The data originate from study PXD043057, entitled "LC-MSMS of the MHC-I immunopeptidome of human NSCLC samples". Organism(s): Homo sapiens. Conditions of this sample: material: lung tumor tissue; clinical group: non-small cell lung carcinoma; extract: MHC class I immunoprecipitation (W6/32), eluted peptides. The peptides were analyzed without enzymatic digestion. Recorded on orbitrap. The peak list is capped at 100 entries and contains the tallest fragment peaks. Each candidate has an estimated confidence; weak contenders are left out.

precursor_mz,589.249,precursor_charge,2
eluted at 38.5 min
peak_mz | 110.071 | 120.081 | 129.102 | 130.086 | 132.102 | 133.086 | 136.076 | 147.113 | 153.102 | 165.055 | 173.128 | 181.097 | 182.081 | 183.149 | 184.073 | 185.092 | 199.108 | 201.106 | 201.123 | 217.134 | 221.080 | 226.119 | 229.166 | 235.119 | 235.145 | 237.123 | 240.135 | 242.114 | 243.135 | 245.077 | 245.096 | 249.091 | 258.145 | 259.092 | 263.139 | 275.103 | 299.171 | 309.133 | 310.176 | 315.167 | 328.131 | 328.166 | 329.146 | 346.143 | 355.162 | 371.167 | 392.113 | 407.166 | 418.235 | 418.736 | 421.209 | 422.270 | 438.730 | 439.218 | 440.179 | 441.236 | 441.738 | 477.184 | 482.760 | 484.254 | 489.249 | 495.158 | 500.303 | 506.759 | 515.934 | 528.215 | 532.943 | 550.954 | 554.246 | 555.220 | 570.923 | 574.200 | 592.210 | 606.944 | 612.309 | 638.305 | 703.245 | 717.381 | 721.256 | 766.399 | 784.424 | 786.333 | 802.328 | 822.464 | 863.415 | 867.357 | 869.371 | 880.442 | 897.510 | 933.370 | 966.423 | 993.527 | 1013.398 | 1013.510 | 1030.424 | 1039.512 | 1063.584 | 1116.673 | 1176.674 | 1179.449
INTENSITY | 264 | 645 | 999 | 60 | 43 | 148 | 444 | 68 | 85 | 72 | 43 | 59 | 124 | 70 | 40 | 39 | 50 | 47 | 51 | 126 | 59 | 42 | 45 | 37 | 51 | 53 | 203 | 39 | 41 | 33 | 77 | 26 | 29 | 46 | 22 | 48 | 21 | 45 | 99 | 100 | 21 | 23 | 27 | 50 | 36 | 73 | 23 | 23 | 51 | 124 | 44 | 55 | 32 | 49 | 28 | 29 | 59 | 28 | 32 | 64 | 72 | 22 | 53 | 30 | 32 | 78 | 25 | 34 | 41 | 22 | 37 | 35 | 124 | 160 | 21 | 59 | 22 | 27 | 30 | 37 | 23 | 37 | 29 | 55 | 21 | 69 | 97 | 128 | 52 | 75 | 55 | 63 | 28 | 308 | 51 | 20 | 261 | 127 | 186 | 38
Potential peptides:
1. FPMTM[Oxidation]DEKY, 55%
2. FPM[Oxidation]TMDEKY, 45%
Positional isomers that this scan does not fully resolve.
Organism: Homo sapiens
Fragment ions, taking the likeliest candidate: 120.081: imm F, 136.076: imm Y, 182.081: y1, 217.134: a2, 310.176: y2, 392.113: internal M[Oxidation]DE, 421.209: y3-H2O, 439.218: y3, 477.184: internal PMTM[Oxidation], 495.158: internal MTM[Oxidation]D, 554.246: y4, 592.210: internal PMTM[Oxidation]D, 721.256: internal PMTM[Oxidation]DE, 802.328: y6, 869.371: y7-CH4SO, 933.370: y7, 966.423: y8-CH4SO, 1013.398: y8-NH3, 1030.424: y8